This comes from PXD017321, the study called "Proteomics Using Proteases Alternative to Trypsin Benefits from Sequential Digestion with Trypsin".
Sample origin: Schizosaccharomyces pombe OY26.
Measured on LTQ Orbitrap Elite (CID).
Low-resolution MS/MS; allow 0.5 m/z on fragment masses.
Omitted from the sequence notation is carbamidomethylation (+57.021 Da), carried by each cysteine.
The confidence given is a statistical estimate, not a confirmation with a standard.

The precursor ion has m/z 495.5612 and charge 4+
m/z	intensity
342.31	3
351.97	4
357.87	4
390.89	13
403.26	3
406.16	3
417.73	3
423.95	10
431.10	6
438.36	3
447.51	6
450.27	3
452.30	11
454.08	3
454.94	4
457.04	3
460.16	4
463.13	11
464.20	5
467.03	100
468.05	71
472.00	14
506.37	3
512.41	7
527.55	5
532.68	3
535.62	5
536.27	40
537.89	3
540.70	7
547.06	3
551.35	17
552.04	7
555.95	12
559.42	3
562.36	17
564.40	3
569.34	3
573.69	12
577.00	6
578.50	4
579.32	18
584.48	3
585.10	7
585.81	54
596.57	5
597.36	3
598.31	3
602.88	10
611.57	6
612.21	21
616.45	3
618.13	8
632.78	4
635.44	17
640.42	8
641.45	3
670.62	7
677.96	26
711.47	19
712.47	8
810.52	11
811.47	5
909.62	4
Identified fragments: y9(2+) at 472.00, y10(2+) +K at 536.27, y11(2+) +V at 585.81, y11(3+) at 390.89, y12(3+) +V at 423.95, b5 at 569.34, b6 +A at 640.42, b7 +A at 711.47, b9 +VV at 909.62, b5-H2O at 551.35, b8 or b16(2+) at 810.52, b6 isotope at 641.45
Peptide matches: {"DLRLAAAVVKGRKVAANVK": "firm, 99%"}
Modified residues: none | Elemental formula: C87H159N29O23 | Precursor error: -0.3 ppm | Share of listed intensity explained: 28% | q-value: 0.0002